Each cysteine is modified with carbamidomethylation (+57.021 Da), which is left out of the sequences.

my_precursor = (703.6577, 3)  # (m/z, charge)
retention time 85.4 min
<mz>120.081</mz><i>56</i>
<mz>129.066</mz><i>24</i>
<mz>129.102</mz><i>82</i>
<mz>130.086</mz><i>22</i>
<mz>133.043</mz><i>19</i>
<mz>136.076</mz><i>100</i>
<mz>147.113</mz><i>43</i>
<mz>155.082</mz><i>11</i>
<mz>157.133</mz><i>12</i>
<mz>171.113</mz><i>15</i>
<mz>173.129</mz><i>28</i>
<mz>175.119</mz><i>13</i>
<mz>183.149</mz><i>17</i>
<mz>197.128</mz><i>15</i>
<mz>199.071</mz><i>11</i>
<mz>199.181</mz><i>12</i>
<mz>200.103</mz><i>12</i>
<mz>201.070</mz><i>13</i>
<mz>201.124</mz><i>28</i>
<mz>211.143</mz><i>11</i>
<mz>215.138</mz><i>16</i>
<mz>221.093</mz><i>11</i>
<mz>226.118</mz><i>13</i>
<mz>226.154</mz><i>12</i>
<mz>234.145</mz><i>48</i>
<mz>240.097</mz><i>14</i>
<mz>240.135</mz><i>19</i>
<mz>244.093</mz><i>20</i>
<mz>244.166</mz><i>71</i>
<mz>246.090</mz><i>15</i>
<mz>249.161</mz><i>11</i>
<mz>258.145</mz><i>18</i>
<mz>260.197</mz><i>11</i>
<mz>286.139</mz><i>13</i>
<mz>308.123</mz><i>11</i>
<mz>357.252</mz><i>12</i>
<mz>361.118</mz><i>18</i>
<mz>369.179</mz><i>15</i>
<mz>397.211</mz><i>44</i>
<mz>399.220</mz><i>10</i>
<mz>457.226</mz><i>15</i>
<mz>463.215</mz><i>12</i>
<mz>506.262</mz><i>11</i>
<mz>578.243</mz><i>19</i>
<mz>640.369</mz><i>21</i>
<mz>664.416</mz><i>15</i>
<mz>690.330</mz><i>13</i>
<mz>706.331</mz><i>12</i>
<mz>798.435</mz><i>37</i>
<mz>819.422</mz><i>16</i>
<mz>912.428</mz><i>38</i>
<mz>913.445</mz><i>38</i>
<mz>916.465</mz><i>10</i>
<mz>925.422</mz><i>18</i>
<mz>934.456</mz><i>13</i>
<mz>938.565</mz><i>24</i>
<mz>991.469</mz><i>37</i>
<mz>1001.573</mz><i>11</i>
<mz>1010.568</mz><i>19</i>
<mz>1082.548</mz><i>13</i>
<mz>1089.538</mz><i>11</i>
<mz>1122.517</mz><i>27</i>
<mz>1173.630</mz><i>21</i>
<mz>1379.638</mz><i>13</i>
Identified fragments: y(1) +K = 147.113; y(2) +S = 234.145; y(4) +ND = 463.215; y(5) +D = 578.243; y(6) +K = 706.331; y(7) +I = 819.422; y(8) +D = 934.456; y(9) +G = 991.469; y(10) +M = 1122.517; y(13) +GSL = 1379.638; y(13)^2+ = 690.330; b(2) +MN = 246.090; b(3) +D = 361.118; y(1)-H2O = 129.102; y(1)-NH3 = 130.086; internal LGS-H2O = 240.135; internal LGS = 258.145; internal GDI = 286.139
Sequence: MNDQQLGSLMGDIKDNDSK
Conf.: 99%
PTMs: none; Chemical formula: C84H141N25O34S2; Calculated monoisotopic mass: 2107.9514 Da; Intensity explained: 31%; Precursor neutral mass: 2107.951 Da

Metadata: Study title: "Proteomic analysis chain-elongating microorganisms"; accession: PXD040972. Sample details: organism: Clostridium kluyveri-dominated enrichment culture; material: cell pellet; medium: mineral medium. The proteins underwent trypsin digestion. MS/MS on Q Exactive, fragmentation by HCD.